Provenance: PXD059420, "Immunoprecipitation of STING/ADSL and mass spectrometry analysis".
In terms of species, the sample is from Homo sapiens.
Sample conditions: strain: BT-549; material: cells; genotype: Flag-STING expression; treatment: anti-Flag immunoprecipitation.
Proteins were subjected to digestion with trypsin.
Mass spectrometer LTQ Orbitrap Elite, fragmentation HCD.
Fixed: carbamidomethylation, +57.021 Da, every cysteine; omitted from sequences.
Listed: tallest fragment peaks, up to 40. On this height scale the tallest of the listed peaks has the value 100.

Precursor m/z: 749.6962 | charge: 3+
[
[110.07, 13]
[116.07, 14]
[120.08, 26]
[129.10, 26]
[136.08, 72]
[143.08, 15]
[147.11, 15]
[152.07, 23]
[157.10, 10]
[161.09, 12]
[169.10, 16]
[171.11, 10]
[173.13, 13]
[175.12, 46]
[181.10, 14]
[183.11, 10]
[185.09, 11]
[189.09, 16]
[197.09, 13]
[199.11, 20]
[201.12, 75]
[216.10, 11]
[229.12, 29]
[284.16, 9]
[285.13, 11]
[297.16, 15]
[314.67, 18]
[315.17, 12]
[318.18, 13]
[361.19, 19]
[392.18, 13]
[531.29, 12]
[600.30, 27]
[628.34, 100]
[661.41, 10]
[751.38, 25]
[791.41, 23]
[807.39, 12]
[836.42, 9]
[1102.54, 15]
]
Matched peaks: none made
Proposed peptide: no reliable match